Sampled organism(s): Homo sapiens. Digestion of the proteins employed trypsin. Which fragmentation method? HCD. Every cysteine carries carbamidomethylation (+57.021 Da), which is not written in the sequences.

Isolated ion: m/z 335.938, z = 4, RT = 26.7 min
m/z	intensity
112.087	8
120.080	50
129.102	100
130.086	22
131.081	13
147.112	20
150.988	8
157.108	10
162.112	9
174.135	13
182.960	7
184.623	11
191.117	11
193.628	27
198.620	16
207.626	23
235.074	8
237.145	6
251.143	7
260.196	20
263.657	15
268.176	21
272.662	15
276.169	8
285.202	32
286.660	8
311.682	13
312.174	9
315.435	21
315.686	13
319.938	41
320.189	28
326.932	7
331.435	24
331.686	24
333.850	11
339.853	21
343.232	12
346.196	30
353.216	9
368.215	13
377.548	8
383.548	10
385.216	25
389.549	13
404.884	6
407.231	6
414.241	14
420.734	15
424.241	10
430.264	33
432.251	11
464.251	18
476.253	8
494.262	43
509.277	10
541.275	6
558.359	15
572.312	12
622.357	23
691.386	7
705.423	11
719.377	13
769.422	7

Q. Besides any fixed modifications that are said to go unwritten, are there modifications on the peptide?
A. Yes - oxidation on M9.

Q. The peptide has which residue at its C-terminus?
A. Residue: lysine (K).

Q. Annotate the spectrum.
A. y1-H2O (129.10); imm F (120.08); y4 (494.26); p-CH4SO 4+ (319.94); y4-CH4SO (430.26); b2 (285.20); p-CH4SO 4+ M+1 (320.19); y6 2+ (385.22); p-H2O 4+ (331.44); p-H2O 4+ M+1 (331.69); y5 (622.36); b3 2+ (207.63); y1-NH3 (130.09); b2-NH3 (268.18); y2 (260.20); y1 (147.11); y8 2+ (464.25); b3-H2O 2+ (198.62); y7 2+ (420.73); y5-CH4SO (558.36); b3 (414.24); b6 (719.38); y5 2+ (311.68); b5 (572.31); y3-CH4SO (343.23); y8-CH4SO 2+ (432.25); y6-CH4SO (705.42); b7 2+ (424.24); b8 3+ (312.17); y6-CH4SO 2+ (353.22); b5 2+ (286.66); internal-SM[Oxidation] (235.07); imm R-NH3 (112.09); internal-FK (276.17); y4-H2O (476.25); a6 (691.39); y6 (769.42); b4 2+ (251.14); b9 2+ (541.28); y3 (407.23)

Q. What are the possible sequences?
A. RKESAFKSM[Oxidation]LK, very strong

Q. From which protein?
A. Pre-mRNA-processing factor 40 homolog A (PRPF40A, O75400), residues 745 to 755.